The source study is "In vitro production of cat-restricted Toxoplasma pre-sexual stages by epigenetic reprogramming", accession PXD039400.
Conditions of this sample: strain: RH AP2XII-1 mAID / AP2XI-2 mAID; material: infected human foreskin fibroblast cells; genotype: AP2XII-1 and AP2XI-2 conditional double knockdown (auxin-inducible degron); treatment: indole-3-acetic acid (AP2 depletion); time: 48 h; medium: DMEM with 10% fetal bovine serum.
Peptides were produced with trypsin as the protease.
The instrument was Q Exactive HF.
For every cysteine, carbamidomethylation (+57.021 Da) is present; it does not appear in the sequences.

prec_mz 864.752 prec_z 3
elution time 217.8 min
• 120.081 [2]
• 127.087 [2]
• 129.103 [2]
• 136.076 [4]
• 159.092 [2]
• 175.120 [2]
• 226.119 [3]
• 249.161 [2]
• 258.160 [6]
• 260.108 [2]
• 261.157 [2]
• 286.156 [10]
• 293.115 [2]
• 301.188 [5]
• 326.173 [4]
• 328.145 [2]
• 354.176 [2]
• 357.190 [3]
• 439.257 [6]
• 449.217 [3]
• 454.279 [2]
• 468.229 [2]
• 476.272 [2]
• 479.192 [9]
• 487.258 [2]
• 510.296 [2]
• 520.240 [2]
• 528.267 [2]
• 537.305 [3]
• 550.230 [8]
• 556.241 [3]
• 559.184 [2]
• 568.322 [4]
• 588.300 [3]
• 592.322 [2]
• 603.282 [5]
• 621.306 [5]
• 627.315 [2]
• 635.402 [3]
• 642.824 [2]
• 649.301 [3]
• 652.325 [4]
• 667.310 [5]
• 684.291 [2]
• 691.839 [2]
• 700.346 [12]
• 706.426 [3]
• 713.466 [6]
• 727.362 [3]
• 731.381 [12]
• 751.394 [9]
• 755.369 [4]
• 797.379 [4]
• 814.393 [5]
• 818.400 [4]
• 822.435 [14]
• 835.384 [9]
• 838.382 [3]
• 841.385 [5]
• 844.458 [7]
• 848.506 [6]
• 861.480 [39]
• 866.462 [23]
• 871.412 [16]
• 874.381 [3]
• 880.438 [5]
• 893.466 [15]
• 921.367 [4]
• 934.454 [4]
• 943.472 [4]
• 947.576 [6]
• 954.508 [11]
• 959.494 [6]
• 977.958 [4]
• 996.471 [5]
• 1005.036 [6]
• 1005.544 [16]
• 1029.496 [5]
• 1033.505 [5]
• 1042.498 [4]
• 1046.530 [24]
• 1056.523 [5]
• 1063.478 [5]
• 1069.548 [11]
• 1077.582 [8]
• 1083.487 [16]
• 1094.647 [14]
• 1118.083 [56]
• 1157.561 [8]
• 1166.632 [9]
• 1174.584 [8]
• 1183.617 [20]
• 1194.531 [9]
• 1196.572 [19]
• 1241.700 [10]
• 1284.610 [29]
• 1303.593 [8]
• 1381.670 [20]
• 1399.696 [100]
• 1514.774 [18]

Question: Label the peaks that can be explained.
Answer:
ion	m/z
y4	454.28
y5 +N	568.32
y6 +Y	731.38
y7 +I	844.46
y8 +D	959.49
y9 +S	1046.53
y10 +Q	1174.58
y12 +PQ	1399.70
y12++	700.35
b2 +VW	286.16
b3 +Y	449.22
b6 +EWA	835.38
b7 +V	934.45
y1-H2O	129.10
y9-NH3	1029.50
y10-NH3	1157.56
y11-H2O	1284.61
y11-H2O++	642.82
y12-H2O	1381.67
y12-NH3++	691.84
y13-H2O++	755.37
a2	258.16
internal QPQ	354.18
internal WAV	357.19
internal WYE	479.19
internal YEWA	550.23
Y immonium	136.08
W immonium	159.09

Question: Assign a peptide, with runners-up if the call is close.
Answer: VWYEWAVMQPQQSDIYNHLGK
Reliability: 0.99
Could also be: nothing close